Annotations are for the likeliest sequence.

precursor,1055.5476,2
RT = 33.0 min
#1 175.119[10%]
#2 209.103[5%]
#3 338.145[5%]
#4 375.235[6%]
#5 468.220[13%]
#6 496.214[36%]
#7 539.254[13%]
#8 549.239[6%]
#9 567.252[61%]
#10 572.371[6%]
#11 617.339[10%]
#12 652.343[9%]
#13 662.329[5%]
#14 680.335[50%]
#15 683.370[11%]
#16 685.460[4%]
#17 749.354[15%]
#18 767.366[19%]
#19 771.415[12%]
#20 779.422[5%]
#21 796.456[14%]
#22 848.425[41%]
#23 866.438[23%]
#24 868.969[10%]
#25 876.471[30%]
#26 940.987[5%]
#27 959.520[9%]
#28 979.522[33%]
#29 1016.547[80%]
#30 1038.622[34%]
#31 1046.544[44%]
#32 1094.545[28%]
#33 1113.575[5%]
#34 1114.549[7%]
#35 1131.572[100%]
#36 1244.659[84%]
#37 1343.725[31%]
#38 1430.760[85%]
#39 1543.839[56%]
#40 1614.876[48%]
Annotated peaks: y1 +R = 175.119; y3 +SI = 375.235; y6 +GGQ = 617.339; y9 +TQL = 959.520; y10 +G = 1016.547; y11 +N[+0.9840] = 1131.572; y12 +L = 1244.659; y13 +V = 1343.725; y14 +S = 1430.760; y15 +L = 1543.839; y16 +A = 1614.876; y17 2+ +H = 876.471; y18 2+ +E = 940.987; b5 = 496.214; b6 +A = 567.252; b7 +L = 680.335; b8 +S = 767.366; b9 +V = 866.438; b10 +L = 979.522; b11 +N[+0.9840] = 1094.545; y11-NH3 = 1114.549; b6-H2O = 549.239; b7-H2O = 662.329; b8-H2O = 749.354; b9-H2O = 848.425; a5 = 468.220; a6 = 539.254; a7 = 652.343; parent-H2O 2+ = 1046.544; internal HA = 209.103; internal AEH = 338.145
Suggested sequence: ASAEHALSVLN[+0.9840]GTQLGGQSIR
Chance of being right: 99%
Formula: C88H148N28O32
Calculated mass: 2109.0814 Da
Precursor error: -0.4 ppm
Intensity explained: 90%
Bonds covered: 13 of 20
Neutral mass: 2109.081 Da
Stretches of unproven order: A1-A3, T13-L15, G16-Q18, S19-I20

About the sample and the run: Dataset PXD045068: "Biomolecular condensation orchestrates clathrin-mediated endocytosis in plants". Taxonomy: Arabidopsis thaliana. Recorded for this sample: strain: PSB-D; material: cell suspension culture. Protease for the digest: trypsin. Mass spectrometer: Q Exactive.